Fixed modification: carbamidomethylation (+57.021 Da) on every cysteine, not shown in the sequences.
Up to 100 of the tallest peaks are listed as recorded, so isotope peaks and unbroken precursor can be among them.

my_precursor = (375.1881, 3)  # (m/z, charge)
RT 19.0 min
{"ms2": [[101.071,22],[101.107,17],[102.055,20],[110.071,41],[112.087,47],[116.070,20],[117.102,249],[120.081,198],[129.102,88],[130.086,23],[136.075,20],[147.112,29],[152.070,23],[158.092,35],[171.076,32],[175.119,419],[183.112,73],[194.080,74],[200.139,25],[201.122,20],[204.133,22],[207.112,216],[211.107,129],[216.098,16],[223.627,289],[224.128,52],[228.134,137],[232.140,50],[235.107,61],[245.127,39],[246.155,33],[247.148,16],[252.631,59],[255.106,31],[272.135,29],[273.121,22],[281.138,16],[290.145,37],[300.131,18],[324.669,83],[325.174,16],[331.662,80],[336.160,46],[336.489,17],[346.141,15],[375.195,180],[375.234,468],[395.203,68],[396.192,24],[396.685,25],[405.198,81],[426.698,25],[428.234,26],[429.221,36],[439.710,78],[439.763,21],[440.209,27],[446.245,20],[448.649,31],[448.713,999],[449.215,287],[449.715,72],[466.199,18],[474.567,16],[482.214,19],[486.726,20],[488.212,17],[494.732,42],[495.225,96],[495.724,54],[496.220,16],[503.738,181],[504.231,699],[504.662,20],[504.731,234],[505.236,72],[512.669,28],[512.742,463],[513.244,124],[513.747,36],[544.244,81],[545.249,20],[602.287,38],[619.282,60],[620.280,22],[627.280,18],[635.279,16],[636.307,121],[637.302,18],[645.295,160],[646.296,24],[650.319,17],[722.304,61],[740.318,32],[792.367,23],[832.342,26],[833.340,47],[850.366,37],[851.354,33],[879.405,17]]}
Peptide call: VQSFTDRDR (99%)
Chemical formula: C46H74N16O17; Theoretical neutral mass: 1122.5418 Da; Precursor error: +0.6 ppm; Share of listed intensity explained: 66%
Marked peaks: 448.713 = y7^2; 504.231 = y8-NH3^2; 512.742 = y8^2; 175.119 = y1; 223.627 = y3^2; 449.215 = y7^2 13C; 504.731 = y8-NH3^2 13C; 207.112 = internal SF-CO; 120.081 = imm(F); 503.738 = y8-H2O^2; 645.295 = y5-NH3; 228.134 = b2; 211.107 = b2-NH3; 513.244 = y8^2 13C; 544.244 = y4-NH3; 405.198 = y6^2; 331.662 = y5^2; 439.710 = y7-H2O^2; 449.715 = y7^2 13C2; 505.236 = y8-NH3^2 13C2; 235.107 = internal SF; 224.128 = y3^2 13C; 112.087 = imm(R-NH3); 290.145 = y2; 429.221 = y3-NH3; 513.747 = y8^2 13C2; 158.092 = y1-NH3; 272.135 = y2-H2O; 440.209 = y7-H2O^2 13C; 428.234 = y3-H2O; 200.139 = a2; 396.685 = y6-NH3^2; 646.296 = y5-NH3 13C; 396.192 = y6-H2O^2; 792.367 = y6-NH3; 273.121 = y2-NH3; 101.071 = imm(Q); 446.245 = y3; 545.249 = y4-NH3 13C; 488.212 = internal TDRD; 281.138 = y4^2; 216.098 = internal QS

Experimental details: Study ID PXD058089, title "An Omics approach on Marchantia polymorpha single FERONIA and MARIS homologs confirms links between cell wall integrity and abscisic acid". Sample species: Marchantia polymorpha. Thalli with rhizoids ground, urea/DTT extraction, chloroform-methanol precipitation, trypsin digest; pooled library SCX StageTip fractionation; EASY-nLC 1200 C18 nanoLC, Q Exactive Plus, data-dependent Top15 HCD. Sample conditions: run type: fraction series; material: thallus with rhizoids; pooled conditions: Tak-1, Tak-2, Mpfer-1, Mpmri-1; extract: strong cation exchange fractionation; fraction: SCX fraction 8. The enzyme used for digestion was trypsin. Measured on Q Exactive Plus (HCD).